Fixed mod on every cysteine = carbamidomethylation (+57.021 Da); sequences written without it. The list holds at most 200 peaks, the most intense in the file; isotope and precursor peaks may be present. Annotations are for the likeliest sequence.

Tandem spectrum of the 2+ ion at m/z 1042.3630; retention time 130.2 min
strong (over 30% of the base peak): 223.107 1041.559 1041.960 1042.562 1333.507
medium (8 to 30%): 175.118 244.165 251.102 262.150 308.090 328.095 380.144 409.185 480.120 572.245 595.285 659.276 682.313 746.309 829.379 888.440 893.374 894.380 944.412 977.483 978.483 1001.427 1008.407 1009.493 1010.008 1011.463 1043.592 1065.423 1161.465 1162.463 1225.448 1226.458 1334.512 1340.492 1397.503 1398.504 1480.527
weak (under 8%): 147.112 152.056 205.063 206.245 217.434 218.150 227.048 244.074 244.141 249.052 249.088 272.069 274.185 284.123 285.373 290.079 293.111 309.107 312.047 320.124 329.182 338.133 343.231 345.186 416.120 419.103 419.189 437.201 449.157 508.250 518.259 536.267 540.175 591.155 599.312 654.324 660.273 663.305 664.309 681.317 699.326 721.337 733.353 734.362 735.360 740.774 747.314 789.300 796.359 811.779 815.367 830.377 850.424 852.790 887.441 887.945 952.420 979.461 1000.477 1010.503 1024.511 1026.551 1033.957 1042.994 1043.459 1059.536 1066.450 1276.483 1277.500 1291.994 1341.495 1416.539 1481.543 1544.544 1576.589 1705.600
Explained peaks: a2 (223.107); y12-CH4SO (1333.507); y6 (746.309); y12 (1397.503); y7-CH4SO (829.379); y9 (1065.423); y5 (659.276); y7 (893.374); y10 (1225.448); b2 (251.102); y6-CH4SO (682.313); y10-CH4SO (1161.465); y9-CH4SO (1001.427); y4 (572.245); y5-CH4SO (595.285); y12 iso1 (1398.504); y12-CH4SO iso1 (1334.512); y2 (262.150); y3 (409.185); y1 (175.118); y8 (1008.407); b3 (380.144); y8-CH4SO (944.412); y10 iso1 (1226.458); CM[Oxidation]GD internal (480.120); y10-CH4SO iso1 (1162.463); y11 (1340.492); y7 iso1 (894.380); y11-CH4SO (1276.483); y14^2+ (852.790); y13 (1544.544); y4-CH4SO (508.250); y3-CH4SO (345.186); GDF internal (320.124); y6 iso1 (747.314); y11 iso1 (1341.495); b4 (540.175); y7-CH4SO iso1 (830.377); y2-H2O (244.141); SSY internal (338.133)
Possible peptides:
1) SYECM[Oxidation]GDCGDFSSYM[Oxidation]SR: confident, 99%
Monoisotopic mass: 2082.7064 Da
Bond coverage: 15 of 16
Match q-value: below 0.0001
Precursor neutral mass: 2082.711 Da
Residues whose order the peaks leave open: S1-Y2

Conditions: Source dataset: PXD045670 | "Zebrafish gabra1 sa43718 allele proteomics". Source species: Danio rerio. Recorded for this sample: material: whole brain homogenate. The proteins were cleaved with trypsin. The spectra were recorded on Q Exactive.